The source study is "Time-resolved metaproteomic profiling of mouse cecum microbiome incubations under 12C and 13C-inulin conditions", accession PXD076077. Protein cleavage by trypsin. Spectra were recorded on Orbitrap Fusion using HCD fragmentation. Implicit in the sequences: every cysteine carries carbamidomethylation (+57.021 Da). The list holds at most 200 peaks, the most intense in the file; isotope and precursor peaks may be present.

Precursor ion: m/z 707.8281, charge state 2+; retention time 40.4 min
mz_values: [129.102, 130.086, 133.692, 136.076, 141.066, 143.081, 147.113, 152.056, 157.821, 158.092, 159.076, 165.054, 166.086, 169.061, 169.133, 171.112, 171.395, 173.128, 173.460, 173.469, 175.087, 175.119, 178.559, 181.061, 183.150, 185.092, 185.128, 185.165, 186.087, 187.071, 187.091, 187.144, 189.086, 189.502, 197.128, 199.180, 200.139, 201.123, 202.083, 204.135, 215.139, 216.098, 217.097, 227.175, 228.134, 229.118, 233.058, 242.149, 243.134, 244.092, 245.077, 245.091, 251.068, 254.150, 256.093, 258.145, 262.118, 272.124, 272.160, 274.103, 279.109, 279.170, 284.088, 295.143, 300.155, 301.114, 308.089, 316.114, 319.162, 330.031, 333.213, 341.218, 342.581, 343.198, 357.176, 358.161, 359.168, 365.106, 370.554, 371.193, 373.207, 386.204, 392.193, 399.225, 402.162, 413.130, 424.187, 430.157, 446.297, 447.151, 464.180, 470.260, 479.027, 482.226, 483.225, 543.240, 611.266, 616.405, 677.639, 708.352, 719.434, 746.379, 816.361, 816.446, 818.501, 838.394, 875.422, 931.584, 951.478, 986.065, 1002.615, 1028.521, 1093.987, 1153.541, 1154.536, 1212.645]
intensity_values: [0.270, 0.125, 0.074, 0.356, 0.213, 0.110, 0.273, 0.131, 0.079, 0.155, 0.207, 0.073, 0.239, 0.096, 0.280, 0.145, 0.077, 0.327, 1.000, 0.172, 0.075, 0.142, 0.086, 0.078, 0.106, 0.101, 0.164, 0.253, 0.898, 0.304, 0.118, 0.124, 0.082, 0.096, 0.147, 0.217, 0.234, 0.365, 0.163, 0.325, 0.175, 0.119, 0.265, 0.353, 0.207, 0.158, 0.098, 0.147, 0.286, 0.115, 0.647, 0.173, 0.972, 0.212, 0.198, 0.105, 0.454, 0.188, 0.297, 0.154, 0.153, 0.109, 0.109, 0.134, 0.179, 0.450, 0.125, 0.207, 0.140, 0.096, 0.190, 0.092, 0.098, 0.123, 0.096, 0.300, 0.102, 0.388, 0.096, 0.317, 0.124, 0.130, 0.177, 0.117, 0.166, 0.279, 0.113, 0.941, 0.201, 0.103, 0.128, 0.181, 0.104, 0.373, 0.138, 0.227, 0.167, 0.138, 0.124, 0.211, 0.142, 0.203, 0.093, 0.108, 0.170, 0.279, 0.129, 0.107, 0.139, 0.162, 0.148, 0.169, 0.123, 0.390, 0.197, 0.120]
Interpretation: FNSDINLEYN[+0.9840]GK (0.99)
Formula: C62H91N15O23
Calculated monoisotopic mass: 1413.6412 Da
Precursor error: +0.3 ppm
Matched intensity: 17%
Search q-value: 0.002
Order not fixed by the main ion series: F1-N2, S3-D4, N6-L7
Peaks accounted for: y(1)-H2O 129.102, y(1)-NH3 130.086, Y immonium 136.076, y(1) 147.113, y(2) 204.135, b(2)-NH3 245.091, b(2) 262.118, y(3) 319.162, b(4)-NH3 447.151, b(4) 464.180, y(4) 482.226, y(4) isotope 483.225, y(5) 611.266, y(7) 838.394, y(8) 951.478, y(10) 1153.541, y(10) isotope 1154.536